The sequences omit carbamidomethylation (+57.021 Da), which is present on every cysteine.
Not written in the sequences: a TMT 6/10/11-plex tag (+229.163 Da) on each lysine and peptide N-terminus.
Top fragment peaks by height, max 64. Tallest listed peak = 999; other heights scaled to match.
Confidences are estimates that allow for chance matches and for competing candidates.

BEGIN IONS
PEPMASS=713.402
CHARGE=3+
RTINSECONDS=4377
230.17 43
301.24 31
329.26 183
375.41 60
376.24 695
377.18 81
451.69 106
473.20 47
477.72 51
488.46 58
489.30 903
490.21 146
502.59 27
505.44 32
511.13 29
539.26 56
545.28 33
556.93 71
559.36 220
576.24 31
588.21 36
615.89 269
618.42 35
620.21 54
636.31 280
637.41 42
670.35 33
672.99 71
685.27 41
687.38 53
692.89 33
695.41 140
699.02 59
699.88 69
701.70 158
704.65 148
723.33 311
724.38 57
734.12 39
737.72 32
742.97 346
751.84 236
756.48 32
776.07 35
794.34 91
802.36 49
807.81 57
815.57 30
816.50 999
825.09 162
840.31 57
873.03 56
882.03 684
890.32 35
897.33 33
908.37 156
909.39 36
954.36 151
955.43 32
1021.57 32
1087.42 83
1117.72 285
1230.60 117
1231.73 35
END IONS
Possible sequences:
* VPLGDEGGYINASFIK - near certain
Formula: C93[13C]8H158N20[15N]2O28 | Monoisotopic mass: 2137.1825 Da | Cleavages seen: 12 of 15 | Taxon: Homo sapiens | Measured neutral mass: 2137.184 Da | Order not fixed by the main ion series: P2-L3, G4-E6
Annotated peaks: 301.24 -> a1, 329.26 -> b1, 376.24 -> y1, 377.18 -> y1 isotope, 477.72 -> b8^2, 489.30 -> y2, 490.21 -> y2 isotope, 539.26 -> b3, 559.36 -> b9^2, 615.89 -> b10^2, 618.42 -> y3-H2O, 636.31 -> y3, 637.41 -> y3 isotope, 672.99 -> b11^2, 723.33 -> y4, 724.38 -> y4 isotope, 742.97 -> b13-H2O^2, 751.84 -> b13^2, 794.34 -> y5, 816.50 -> b14-H2O^2, 840.31 -> b6, 882.03 -> b15^2, 897.33 -> b7, 908.37 -> y6, 909.39 -> y6 isotope, 954.36 -> b8, 955.43 -> b8 isotope, 1021.57 -> y7, 1117.72 -> b9, 1230.60 -> b10, 1231.73 -> b10 isotope

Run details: organism=Homo sapiens. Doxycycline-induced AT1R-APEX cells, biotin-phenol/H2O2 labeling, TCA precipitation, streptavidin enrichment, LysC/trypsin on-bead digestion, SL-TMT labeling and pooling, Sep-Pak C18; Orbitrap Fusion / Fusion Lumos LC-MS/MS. The sample: material: cells (streptavidin-enriched proximity-labeled proteins); genotype: doxycycline-inducible AT1R-APEX overexpression; extract: biotin-streptavidin enrichment; method: TMT multiplexed labeling, Orbitrap. Enzyme used for proteolysis: trypsin. Frag. method: CID. Fragments were measured at unit resolution, so match them within 0.5 m/z.